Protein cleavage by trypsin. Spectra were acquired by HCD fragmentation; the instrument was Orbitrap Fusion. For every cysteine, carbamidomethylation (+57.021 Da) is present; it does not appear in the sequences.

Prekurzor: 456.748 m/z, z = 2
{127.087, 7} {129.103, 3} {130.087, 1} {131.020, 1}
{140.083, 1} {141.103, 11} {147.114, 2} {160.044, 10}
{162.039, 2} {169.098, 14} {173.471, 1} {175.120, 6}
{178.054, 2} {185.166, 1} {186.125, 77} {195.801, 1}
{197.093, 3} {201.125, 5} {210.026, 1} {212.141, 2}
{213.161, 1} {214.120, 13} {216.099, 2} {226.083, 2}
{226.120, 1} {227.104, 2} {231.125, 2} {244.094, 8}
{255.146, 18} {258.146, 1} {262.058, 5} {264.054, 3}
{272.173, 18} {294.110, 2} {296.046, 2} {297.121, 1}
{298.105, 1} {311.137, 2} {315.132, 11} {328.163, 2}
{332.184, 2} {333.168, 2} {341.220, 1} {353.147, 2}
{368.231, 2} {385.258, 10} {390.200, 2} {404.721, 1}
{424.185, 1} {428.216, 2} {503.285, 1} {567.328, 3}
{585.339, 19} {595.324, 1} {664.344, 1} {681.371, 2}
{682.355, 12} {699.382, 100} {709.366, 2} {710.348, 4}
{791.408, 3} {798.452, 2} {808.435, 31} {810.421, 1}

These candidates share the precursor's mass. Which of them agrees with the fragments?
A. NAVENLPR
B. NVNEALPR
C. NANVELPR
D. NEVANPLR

B, that is, NVNEALPR. Matches among the b and y ions: 4 for A, 8 for B, 4 for C and 4 for D.

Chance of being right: 0.99
Fragment ions: y1 at 175.120, a2 at 186.125, b2-NH3 at 197.093, b2 at 214.120, int NE-CO at 216.099, int NE-H2O at 226.083, int NE at 244.094, y2-NH3 at 255.146, y2 at 272.173, int NEA-H2O at 297.121, b3-NH3 at 311.137, int NEA at 315.132, b3 at 328.163, y3-NH3 at 368.231, y3 at 385.258, int NEAL at 428.216, y5-H2O at 567.328, y5 at 585.339, y6-H2O at 681.371, y6-NH3 at 682.355, y6 at 699.382, y7 at 798.452